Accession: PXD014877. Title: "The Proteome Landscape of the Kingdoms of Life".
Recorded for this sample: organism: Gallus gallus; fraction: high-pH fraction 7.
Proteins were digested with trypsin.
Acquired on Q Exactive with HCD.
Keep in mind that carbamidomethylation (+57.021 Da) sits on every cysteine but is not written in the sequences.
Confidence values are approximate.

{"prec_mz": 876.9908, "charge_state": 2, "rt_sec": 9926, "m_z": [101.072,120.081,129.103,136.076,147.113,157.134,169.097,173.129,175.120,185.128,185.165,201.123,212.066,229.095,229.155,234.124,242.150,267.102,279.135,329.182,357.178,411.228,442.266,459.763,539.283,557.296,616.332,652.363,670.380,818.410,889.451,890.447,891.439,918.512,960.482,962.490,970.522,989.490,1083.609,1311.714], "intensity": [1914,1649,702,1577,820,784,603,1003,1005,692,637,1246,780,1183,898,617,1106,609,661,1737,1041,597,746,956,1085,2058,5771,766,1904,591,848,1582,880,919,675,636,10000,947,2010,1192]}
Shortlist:
1. SLQLDIIPASVPGSEVK [firm, 99%]
Mods: none
Theoretical neutral mass: 1751.9669 Da
Error: +0.1 ppm
Explained intensity: 66%
Peak assignments: 101.072: imm Q | 129.103: y1-H2O | 147.113: y1 | 169.097: int(PA) | 173.129: a2 | 201.123: b2 | 229.155: y2-NH3 | 242.150: int(LQ) | 329.182: b3 | 357.178: int(QLD) | 442.266: b4 | 539.283: b5-H2O | 557.296: b5 | 616.332: y6 | 652.363: b6-H2O | 670.380: b6 | 970.522: y10 | 1083.609: y11 | 1311.714: y13